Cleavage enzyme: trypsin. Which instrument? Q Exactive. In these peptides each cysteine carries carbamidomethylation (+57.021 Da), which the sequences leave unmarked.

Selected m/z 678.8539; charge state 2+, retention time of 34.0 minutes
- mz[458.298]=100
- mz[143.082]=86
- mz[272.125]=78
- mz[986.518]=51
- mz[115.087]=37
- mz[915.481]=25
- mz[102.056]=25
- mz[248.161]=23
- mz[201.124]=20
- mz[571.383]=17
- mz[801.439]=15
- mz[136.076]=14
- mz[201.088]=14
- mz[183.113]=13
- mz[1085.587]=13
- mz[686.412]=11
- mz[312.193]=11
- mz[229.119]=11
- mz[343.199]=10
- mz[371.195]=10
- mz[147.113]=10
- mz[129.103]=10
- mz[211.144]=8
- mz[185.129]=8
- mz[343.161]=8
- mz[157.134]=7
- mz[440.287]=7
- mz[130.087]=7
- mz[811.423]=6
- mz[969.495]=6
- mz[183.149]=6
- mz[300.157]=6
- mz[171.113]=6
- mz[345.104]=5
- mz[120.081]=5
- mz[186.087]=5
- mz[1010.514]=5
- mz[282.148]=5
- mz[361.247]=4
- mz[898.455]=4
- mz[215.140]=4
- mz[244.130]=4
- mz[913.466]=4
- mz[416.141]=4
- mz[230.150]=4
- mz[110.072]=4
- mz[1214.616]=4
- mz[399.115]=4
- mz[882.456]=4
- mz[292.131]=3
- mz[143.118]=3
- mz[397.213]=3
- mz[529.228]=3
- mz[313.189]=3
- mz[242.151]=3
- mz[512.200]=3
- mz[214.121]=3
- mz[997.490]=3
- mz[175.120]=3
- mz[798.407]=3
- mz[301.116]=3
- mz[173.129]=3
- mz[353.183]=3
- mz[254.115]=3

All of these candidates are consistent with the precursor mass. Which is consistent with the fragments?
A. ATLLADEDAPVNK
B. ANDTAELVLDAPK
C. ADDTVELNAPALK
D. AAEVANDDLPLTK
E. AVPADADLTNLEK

Which one? D, AAEVANDDLPLTK. Matched b and y ions stand at 2 for A, 3 for B, 1 for C, 13 for D and 2 for E.

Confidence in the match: very high, 99%
Identified fragments:
* 102.056 = imm E
* 115.087 = a2
* 129.103 = y1-H2O
* 130.087 = y1-NH3
* 143.082 = b2
* 143.118 = int(VA-CO)
* 147.113 = y1
* 171.113 = int(VA)
* 183.149 = int(LP-CO)
* 186.087 = int(AN)
* 201.088 = int(AE)
* 201.124 = int(EV-CO)
* 211.144 = int(LP)
* 215.140 = int(LT)
* 229.119 = int(EV)
* 230.150 = y2-H2O
* 244.130 = a3
* 248.161 = y2
* 254.115 = b3-H2O
* 272.125 = b3
* 282.148 = int(AEV-H2O)
* 300.157 = int(AEV)
* 301.116 = int(AND)
* 312.193 = int(PLT)
* 343.199 = a4
* 345.104 = int(NDD)
* 353.183 = b4-H2O
* 361.247 = y3
* 371.195 = b4
* 416.141 = int(ANDD)
* 440.287 = y4-H2O
* 458.298 = y4
* 571.383 = y5
* 686.412 = y6
* 801.439 = y7
* 898.455 = y8-NH3
* 915.481 = y8
* 969.495 = y9-NH3
* 986.518 = y9
* 1085.587 = y10